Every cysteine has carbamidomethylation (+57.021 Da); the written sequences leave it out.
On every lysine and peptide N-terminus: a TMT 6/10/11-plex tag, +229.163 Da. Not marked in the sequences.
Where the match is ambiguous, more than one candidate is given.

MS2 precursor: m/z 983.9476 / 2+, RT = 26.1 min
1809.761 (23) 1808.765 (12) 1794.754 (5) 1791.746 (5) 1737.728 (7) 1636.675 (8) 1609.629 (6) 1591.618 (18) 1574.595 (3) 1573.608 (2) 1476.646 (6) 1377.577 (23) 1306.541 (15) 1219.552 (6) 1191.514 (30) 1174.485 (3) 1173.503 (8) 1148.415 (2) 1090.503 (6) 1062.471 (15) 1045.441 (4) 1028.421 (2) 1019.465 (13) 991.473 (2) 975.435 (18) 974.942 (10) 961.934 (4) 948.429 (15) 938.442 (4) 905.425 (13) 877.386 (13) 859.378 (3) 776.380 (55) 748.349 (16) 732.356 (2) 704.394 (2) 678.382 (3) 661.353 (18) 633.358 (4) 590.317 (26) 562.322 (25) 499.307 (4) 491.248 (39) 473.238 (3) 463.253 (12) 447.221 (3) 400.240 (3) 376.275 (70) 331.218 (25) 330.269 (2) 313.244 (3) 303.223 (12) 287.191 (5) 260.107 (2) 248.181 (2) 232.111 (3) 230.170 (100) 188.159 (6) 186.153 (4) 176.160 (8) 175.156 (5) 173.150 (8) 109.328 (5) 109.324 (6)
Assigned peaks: y1 at 376.28; y4 at 748.35; y5 at 877.39; y6 at 948.43; y7 at 1062.47; y8 at 1191.51; y9 at 1306.54; y10 at 1377.58; y11 at 1476.65; y12 at 1636.68; b1 at 331.22; b2 at 491.25; b3 at 590.32; b4 at 661.35; b5 at 776.38; b6 at 905.43; b7 at 1019.47; b8 at 1090.50; b9 at 1219.55; b12 at 1591.62; y5-H2O at 859.38; y7-NH3 at 1045.44; y8-H2O at 1173.50; y8-NH3 at 1174.49; b2-H2O at 473.24; b12-H2O at 1573.61; b12-NH3 at 1574.60; a1 at 303.22; a2 at 463.25; a3 at 562.32; a4 at 633.36; a7 at 991.47; parent-H2O^2 at 974.94; parent-NH3^2 at 975.44; int(CV-CO) at 232.11; int(CV) at 260.11; intact tag at 230.17
Top candidate: TCVADENAEN[Ammonia-loss]CDK
Match probability: 75%
Not ruled out: none

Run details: The sample comes from Rattus norvegicus. The protease used was trypsin. Run on Q Exactive, fragmented with HCD.